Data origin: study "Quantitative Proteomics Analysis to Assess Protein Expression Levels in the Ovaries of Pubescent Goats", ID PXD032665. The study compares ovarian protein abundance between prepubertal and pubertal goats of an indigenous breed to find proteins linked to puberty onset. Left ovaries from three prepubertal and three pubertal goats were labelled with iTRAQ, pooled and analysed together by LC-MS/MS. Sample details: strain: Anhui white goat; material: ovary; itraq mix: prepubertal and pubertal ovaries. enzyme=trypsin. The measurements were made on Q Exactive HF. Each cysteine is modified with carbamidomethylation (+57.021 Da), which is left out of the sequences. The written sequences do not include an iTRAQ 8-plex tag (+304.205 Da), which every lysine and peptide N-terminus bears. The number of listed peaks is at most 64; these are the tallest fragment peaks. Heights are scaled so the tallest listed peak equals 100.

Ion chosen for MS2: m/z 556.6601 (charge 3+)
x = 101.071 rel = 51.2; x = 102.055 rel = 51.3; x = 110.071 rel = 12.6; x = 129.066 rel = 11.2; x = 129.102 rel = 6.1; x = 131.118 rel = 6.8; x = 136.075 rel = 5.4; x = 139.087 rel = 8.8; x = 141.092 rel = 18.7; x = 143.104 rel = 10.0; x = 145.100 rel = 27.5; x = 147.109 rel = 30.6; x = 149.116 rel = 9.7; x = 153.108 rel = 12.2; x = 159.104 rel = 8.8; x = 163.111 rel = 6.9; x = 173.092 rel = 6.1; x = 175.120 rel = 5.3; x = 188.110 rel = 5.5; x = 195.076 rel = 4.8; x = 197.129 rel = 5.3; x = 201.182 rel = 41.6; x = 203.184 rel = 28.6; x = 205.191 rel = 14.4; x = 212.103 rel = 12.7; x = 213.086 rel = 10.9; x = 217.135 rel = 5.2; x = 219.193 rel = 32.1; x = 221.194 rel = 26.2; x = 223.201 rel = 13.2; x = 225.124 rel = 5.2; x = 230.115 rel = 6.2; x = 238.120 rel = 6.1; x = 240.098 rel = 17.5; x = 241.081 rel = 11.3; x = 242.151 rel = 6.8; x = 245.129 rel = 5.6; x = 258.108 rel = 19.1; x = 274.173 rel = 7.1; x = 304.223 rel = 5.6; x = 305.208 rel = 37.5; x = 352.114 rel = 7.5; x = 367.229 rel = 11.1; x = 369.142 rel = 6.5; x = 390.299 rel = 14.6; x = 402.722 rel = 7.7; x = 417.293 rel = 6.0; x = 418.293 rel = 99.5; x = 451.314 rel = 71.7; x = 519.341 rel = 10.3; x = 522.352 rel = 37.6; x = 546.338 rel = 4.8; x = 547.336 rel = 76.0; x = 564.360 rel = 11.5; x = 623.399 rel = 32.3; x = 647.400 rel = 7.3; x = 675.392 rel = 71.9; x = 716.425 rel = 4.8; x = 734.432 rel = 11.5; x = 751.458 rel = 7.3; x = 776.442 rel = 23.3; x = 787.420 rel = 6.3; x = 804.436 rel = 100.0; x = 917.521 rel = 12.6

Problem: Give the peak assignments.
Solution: 101.071 [imm Q], 102.055 [imm E], 173.092 [int(TA)], 240.098 [int(EQ-H2O)], 258.108 [int(EQ)], 305.208 [cleaved tag], 367.229 [y4-H2O²⁺], 390.299 [a1], 418.293 [b1], 451.314 [y1], 519.341 [a2], 522.352 [y2], 547.336 [b2], 623.399 [y3], 647.400 [a3], 675.392 [b3], 734.432 [y4-NH3], 751.458 [y4], 776.442 [a4], 804.436 [b4], 917.521 [b5]

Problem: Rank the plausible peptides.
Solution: IEQELQTAK
ID confidence: firm